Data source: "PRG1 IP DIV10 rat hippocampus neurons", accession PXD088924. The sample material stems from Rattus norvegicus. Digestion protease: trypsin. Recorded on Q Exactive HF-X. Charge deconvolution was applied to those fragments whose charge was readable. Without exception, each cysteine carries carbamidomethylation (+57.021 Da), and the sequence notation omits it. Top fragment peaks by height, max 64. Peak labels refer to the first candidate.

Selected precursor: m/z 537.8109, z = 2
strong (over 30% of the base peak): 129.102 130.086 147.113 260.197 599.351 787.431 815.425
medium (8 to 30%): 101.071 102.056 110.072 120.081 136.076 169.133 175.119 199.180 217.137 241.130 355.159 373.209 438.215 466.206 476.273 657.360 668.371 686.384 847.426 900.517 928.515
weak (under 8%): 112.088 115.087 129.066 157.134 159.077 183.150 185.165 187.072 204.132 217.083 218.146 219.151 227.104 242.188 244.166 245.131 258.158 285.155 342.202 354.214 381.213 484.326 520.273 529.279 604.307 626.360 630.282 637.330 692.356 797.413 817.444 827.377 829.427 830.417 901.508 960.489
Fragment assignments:
* 147.113 = y1
* 260.197 = y2
* 476.273 = y4
* 258.158 = b2
* 484.326 = b4
* 599.351 = b5
* 686.384 = b6
* 815.425 = b7
* 928.515 = b8
* 129.102 = y1-H2O
* 130.086 = y1-NH3
* 242.188 = y2-H2O
* 241.130 = b2-NH3
* 354.214 = b3-NH3
* 668.371 = b6-H2O
* 797.413 = b7-H2O
* 787.431 = a7
* 900.517 = a8
* 217.083 = internal-SE
* 342.202 = internal-LLD
* 102.056 = imm. E
* 112.088 = imm. R-NH3
Possible identities:
#1 TRLLDSEIK (prob. 0.99)
Modified residues: none; Theoretical neutral mass: 1073.6081 Da; Precursor error: -0.8 ppm; Explained intensity: 61%; Cleavages seen: 6 of 8; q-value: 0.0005; From protein: 26S proteasome regulatory subunit 6A (Psmc3, Q63569); Location: 45-53; Species: Rattus norvegicus; Measured neutral mass: 1073.607 Da